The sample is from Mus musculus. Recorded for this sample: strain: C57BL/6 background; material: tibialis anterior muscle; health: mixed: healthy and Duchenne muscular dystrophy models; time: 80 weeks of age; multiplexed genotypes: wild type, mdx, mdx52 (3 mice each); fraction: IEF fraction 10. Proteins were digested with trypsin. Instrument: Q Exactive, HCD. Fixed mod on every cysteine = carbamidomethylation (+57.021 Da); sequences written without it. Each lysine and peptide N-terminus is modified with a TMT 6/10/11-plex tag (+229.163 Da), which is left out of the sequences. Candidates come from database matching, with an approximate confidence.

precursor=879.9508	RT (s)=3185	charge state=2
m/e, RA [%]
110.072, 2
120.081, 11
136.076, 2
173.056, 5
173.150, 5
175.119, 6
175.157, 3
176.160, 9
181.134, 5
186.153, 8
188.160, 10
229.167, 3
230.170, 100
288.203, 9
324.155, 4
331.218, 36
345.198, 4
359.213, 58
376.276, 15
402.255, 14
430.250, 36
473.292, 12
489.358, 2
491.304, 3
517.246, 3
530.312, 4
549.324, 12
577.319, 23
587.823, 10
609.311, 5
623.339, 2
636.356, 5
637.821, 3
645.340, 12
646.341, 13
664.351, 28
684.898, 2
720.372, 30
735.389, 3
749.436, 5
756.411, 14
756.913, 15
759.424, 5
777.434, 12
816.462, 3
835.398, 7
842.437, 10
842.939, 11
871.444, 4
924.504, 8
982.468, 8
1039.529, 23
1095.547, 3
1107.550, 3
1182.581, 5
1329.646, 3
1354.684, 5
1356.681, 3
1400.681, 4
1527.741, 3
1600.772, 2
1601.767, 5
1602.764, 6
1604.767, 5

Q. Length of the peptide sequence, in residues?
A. Residue count: 12.

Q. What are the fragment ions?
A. 720.372 is y5; 835.398 is y6 +D; 982.468 is y7 +F; 1095.547 is y8 +L; 1182.581 is y9 +S; 1329.646 is y10 +F; 1400.681 is y11 +A; 359.213 is b1 +E; 430.250 is b2 +A; 577.319 is b3 +F; 664.351 is b4 +S; 777.434 is b5 +L; 924.504 is b6 +F; 1039.529 is b7 +D; 756.411 is b9^2 +KD; 842.437 is b11^2 +GD; 173.056 is y2-H2O; 646.341 is b4-H2O; 759.424 is b5-H2O; 331.218 is a1; 402.255 is a2; 549.324 is a3; 636.356 is a4; 749.436 is a5; 871.444 is p-NH3^2; 473.292 is int DK; 530.312 is int KDG; 645.340 is int DKDG; 735.389 is int FDKD; 120.081 is imm. F; 230.170 is tag ion; 756.913 is b9^2 M+1; 842.939 is b11^2 M+1

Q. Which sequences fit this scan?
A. EAFSLFDKDGDG, confident

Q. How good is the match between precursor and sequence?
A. That is an error of -0.4 ppm, since the calculated m/z is 879.9512.

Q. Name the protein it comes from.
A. Calmodulin-1 (Calm1, P0DP26), residues 15 to 26 (shared; other genes: 2).

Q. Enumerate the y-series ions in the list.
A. y5, y6, y7, y8, y9, y10 and y11.